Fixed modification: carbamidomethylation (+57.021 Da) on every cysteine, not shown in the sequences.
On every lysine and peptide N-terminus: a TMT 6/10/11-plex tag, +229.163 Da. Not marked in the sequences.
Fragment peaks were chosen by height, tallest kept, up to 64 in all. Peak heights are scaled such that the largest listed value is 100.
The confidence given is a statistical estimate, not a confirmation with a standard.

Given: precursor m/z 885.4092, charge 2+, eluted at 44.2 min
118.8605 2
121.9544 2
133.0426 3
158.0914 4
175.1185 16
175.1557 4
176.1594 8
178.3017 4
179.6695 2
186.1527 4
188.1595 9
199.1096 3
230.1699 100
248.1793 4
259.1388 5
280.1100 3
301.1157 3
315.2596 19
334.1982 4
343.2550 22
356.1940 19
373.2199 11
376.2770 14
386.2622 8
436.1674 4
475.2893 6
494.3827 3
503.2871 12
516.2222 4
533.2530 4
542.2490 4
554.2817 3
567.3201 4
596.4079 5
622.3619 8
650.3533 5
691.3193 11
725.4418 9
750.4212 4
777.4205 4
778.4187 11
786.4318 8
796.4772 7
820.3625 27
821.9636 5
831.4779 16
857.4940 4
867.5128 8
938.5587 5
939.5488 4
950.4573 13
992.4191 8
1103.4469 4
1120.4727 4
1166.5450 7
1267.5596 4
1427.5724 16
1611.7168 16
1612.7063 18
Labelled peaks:
ion	m/z
y1 +R	175.1185
y3 +PT	373.2199
y4 +C	533.2530
y6 +SA	691.3193
y7 +E	820.3625
y9 +GD	992.4191
y10 +Q	1120.4727
y11 +F	1267.5596
y12 +C	1427.5724
b1 +I	343.2550
b2 +C	503.2871
b3 +F	650.3533
b4 +Q	778.4187
b6 +GD	950.4573
b8 +ES	1166.5450
y1-NH3	158.0914
y2-NH3	259.1388
y3-NH3	356.1940
y4-NH3	516.2222
y10-NH3	1103.4469
a1	315.2596
a2	475.2893
a3	622.3619
a4	750.4212
internal PT	199.1096
internal QGD	301.1157
internal CFQ	436.1674
imm(C(cam))	133.0426
cleaved tag	230.1699
Ranking:
#1 ICFQGDESACPTR (0.99)
Modified residues: only the fixed ones | Elemental formula: C70[13C]4H117N20[15N]O25S2 | Theoretical neutral mass: 1768.8075 Da | Share of listed intensity explained: 65% | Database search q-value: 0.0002 | Protein: Zinc finger CCHC domain-containing protein 3 (Zcchc3, Q8BPK2) | Protein positions: 166-178 | Precursor neutral mass: 1768.804 Da | Residues the ladder does not order: G5-D6, P11-T12

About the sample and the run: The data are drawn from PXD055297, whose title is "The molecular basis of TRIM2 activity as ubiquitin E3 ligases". The study covers Homo sapiens and Mus musculus. Conditions of this sample: method: TMT isobaric labelling, high pH reversed-phase fractionation, nanoLC-MS/MS DDA; fraction: fraction 10. The digesting enzyme was trypsin. Frag. method: HCD.